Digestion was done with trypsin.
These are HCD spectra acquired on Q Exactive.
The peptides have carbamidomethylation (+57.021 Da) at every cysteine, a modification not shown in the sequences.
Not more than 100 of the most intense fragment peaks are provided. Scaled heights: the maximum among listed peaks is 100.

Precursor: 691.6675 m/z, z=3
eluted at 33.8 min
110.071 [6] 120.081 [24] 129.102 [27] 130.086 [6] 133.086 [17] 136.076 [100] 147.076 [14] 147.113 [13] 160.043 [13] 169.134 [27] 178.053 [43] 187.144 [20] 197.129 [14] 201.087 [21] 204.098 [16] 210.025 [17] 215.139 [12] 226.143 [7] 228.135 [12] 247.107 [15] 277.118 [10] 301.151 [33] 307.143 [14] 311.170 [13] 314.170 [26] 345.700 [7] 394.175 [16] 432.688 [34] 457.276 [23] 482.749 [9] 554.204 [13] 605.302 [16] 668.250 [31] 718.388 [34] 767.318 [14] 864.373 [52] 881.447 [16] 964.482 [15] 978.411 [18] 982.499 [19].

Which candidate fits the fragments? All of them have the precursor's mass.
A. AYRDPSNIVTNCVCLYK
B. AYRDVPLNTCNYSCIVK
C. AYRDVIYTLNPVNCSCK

AYRDVIYTLNPVNCSCK, labeled C. Matched b and y ions stand at 1 for A, 2 for B and 13 for C.

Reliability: high
Marked peaks: y1 147.113, y2 307.143, y3 394.175, y4 554.204, y5 668.250, y6 767.318, y7 864.373, y7++ 432.688, y8 978.411, b5 605.302, b6 718.388, b7 881.447, b8 982.499, y1-H2O 129.102, y1-NH3 130.086, b8-H2O 964.482, b8-H2O++ 482.749, PV-CO internal 169.134, TL-CO internal 187.144, PV internal 197.129, TL internal 215.139, LN internal 228.135, NPV internal 311.170, imm. Y 136.076